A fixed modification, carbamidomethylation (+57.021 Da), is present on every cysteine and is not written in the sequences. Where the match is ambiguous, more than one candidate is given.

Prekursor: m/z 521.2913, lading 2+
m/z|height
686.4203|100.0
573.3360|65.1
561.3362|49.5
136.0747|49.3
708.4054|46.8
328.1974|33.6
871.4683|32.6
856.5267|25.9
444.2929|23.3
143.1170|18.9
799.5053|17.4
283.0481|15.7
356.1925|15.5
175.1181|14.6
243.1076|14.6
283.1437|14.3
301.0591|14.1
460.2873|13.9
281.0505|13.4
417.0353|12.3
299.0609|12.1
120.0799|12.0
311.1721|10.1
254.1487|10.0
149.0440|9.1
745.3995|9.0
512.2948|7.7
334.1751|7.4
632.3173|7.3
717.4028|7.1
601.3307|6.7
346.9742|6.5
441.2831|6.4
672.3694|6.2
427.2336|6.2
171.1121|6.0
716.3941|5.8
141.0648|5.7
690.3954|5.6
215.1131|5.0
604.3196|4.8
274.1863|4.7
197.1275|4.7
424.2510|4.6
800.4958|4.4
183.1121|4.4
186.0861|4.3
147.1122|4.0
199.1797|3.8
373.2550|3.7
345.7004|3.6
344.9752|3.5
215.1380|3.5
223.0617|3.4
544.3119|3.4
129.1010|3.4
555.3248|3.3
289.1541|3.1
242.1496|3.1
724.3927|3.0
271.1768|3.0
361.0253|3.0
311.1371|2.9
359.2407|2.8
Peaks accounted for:
  175.1181 y1 +R
  359.2407 y3 +IA
  460.2873 y4 +T
  561.3362 y5 +T
  708.4054 y6 +F
  871.4683 y7 +Y
  171.1121 b2 +GL
  334.1751 b3 +Y
  544.3119 y5-NH3
  690.3954 y6-H2O
  345.7004 y6-H2O++
  427.2336 y7-H2O++
  143.1170 a2
  120.0799 Imm-F
  136.0747 Imm-Y
Top candidate: GLYFTTIAR
Certainty: very strong, 99%
Modifications: none
Elemental formula: C49H76N12O13
Precursor error: +2.5 ppm
Intensity explained: 33%
Bonds covered: 6 of 8
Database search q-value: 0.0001
Protein match: ESX-3 secretion system protein EccE3 (eccE3, P9WJE5)
Position in protein: 54-62
Organism: Mycobacterium tuberculosis
Neutral mass: 1040.568 Da
Likely co-fragmented peptide: GGAGLIEAVVR, 2+, precursor 521.31. Ions: b3 186.0861, b4 243.1076, y2 274.1863, b5 356.1925, y3 373.2550, y4 444.2929, y5 573.3360, y6 686.4203, y7 799.5053, y8 856.5267

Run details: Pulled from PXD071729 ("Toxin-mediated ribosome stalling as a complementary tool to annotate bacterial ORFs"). The sample derives from Mycobacterium tuberculosis H37Rv. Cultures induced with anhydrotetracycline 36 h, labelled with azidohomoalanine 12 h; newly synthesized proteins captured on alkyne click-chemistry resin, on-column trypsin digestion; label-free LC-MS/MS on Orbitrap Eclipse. Proteins were subjected to digestion with trypsin. Instrument for these spectra: Orbitrap Eclipse.